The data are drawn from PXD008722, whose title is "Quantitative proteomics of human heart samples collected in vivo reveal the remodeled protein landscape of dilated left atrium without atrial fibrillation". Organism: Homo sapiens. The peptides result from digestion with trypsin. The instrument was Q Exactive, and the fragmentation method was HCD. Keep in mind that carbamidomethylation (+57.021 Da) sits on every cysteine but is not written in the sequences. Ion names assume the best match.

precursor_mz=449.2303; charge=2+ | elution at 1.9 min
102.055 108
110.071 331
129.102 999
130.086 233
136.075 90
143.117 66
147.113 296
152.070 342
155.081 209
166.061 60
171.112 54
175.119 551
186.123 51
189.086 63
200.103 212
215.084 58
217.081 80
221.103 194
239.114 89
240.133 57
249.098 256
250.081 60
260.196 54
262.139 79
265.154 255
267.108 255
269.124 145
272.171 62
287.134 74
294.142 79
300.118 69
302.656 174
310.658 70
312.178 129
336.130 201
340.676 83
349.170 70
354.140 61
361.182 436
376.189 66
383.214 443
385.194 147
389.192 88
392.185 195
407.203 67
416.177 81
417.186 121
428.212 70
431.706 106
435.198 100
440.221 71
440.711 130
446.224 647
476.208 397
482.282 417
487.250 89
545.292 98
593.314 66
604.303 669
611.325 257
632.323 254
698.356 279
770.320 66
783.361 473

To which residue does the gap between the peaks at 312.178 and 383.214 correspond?
The gap is 71.036, which matches alanine (A), residue mass 71.037.

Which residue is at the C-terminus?
Residue: arginine (R).

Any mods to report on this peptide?
No, none.

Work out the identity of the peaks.
Imm-H 110.071
y1+ 175.119
y2+ 312.178
y3+ 383.214
b4+ 416.177
parent-H2O++ 440.221
y4+ 482.282

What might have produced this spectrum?
KDDGVAHR, 0.98
Looks chimeric with: EHSVPSDK/2 at m/z 449.72, with y1+ 147.113, y2+ 262.139, b2+ 267.108, y3+ 349.170, b3+ 354.140, y4+ 446.224, y5+ 545.292, y6+ 632.323